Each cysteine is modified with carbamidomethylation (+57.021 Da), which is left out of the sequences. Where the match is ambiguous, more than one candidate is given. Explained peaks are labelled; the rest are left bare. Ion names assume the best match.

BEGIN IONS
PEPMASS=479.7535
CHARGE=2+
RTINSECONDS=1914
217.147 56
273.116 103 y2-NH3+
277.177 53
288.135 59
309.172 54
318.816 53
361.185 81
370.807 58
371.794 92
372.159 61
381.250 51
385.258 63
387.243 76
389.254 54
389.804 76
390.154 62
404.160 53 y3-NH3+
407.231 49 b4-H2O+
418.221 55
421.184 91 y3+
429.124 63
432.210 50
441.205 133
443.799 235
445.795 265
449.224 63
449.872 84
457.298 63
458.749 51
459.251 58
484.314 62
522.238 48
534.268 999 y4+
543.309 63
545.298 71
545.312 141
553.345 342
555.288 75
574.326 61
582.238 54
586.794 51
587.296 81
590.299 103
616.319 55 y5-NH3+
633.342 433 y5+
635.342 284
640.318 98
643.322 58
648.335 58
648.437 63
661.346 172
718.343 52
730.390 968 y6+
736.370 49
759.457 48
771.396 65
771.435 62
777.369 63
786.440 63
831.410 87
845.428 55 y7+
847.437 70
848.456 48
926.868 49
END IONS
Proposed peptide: LDPVLMDR (secure)
Modified residues: none
Formula: C41H71N11O13S
Calculated mass: 957.4954 Da
From protein: Pilus assembly ATPase CpaE (cpaE, A0A0H3CAK9)
Precursor neutral mass: 957.492 Da

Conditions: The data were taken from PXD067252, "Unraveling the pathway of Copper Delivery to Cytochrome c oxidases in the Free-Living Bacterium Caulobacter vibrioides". Sampled organism(s): Caulobacter vibrioides NA1000. Conditions of this sample: strain: NA1000; material: whole cells. Enzyme: trypsin. Analysis was carried out on timsTOF Pro.